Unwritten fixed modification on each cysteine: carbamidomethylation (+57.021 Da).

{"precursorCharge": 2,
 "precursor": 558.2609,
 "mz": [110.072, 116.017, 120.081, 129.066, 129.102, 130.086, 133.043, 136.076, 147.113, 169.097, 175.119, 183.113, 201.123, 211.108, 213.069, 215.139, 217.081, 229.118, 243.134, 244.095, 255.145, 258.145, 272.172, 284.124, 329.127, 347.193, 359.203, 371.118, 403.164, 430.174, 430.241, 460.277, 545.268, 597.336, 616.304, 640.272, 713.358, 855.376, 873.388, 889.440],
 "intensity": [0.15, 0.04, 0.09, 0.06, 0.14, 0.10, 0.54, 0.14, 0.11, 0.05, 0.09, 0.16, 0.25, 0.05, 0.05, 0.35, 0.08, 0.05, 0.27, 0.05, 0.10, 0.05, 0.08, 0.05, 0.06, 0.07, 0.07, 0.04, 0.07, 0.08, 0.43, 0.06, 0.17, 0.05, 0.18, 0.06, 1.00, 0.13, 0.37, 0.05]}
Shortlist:
#1 LECPADASPR (firm, 99%)
Modifications: only the fixed ones | Theoretical neutral mass: 1114.5077 Da | Precursor mass error: -0.4 ppm | Matched intensity: 67% | Backbone bonds with an ion: 8 of 9 | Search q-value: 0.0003
Matched peaks:
mz,ion
175.119,y1
272.172,y2
359.203,y3
430.241,y4
545.268,y5
616.304,y6
713.358,y7
873.388,y8
243.134,b2
403.164,b3
255.145,y2-NH3
855.376,y8-H2O
215.139,a2
169.097,int. PA
284.124,int. PAD
329.127,int. CPA
133.043,imm(C(cam))

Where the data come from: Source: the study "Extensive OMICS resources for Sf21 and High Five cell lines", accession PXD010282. Species listed for the study: Spodoptera frugiperda and Trichoplusia ni. Experimental condition: strain: Sf21; material: cells; extract: tryptic peptides, high pH reversed-phase prefractionated; method: MaxQuant Andromeda peak list, HCD FTMS. For digestion, trypsin was used. Fragments with a clear isotope pattern were recalculated as singly charged ions.